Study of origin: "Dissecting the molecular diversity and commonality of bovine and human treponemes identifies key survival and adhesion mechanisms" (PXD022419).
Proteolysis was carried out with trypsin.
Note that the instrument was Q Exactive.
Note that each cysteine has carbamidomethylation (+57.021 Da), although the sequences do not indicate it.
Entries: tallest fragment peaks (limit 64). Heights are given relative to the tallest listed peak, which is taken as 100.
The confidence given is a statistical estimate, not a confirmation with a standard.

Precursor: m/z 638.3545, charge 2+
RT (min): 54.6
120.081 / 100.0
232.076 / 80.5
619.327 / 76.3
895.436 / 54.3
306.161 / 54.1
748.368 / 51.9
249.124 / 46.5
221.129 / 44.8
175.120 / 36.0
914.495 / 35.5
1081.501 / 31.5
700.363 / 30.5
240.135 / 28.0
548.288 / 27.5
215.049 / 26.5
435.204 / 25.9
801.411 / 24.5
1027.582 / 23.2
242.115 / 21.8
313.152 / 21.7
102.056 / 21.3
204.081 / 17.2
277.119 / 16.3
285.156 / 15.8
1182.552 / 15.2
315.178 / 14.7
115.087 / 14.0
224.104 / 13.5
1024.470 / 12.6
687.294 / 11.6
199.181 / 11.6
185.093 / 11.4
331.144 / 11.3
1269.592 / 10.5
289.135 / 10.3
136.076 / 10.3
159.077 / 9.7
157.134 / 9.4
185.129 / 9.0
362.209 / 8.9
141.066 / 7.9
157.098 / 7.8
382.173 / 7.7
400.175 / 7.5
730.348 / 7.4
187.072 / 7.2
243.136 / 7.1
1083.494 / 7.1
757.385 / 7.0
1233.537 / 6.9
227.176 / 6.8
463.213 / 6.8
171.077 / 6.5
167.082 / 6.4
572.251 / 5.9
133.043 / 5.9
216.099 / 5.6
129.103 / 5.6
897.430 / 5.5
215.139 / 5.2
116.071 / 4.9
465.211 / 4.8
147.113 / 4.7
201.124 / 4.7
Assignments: 175.120 y1+ +R, 700.363 y6+, 801.411 y7+ +T, 914.495 y8+ +I, 1027.582 y9+ +I, 249.124 b2+ +TF, 362.209 b3+ +I, 221.129 a2+, 102.056 imm(E), 120.081 imm(F)
Possible sequences: {"TFIITPEEVAR": "99%"}
Modifications: none
Formula: C58H94N14O18
Share of listed intensity explained: 30%
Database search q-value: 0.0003
Precursor neutral mass: 1274.694 Da
Order taken from the database: T1-F2, P6-A10
Likely co-fragmented peptide: ACVPSGASTGEFEALEMR, charge 3, m/z 637.96; its peaks: 232.076 b2+, 306.161 y2+, 331.144 b3+, 435.204 y3+, 548.288 y4+, 572.251 b6+, 619.327 y5+, 748.368 y6+, 895.436 y7+, 1081.501 y9+, 1182.552 y10+